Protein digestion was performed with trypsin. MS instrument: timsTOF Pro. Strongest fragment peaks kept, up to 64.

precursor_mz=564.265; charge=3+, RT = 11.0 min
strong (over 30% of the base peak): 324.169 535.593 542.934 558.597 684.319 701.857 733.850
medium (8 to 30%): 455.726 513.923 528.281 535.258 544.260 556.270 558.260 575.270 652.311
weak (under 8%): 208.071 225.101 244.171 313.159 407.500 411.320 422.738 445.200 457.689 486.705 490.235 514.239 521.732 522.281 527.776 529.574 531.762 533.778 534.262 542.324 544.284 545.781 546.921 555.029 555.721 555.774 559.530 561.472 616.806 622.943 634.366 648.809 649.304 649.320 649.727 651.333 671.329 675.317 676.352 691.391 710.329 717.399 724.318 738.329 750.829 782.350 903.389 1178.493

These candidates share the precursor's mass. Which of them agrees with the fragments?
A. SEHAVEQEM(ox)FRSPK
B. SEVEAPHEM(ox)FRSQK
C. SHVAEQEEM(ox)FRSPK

Candidate C, SHVAEQEEM(ox)FRSPK. Looking at matched b and y ions, we get 3 for A, 1 for B and 9 for C.

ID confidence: 0.99
Fragment annotation: 225.101 b2 | 324.169 b3 | 455.726 y7^2 | 535.258 y13^3 | 535.593 y13^3 isotope | 542.934 precursor-CH4SO^3 | 558.260 precursor-H2O^3 | 558.597 precursor-NH3^3 | 575.270 y9-H2O^2 | 634.366 y5 | 648.809 y10^2 | 652.311 b6 | 675.317 y11-H2O^2 | 684.319 y11^2 | 701.857 y12-CH4SO^2 | 724.318 b12^2 | 733.850 y12^2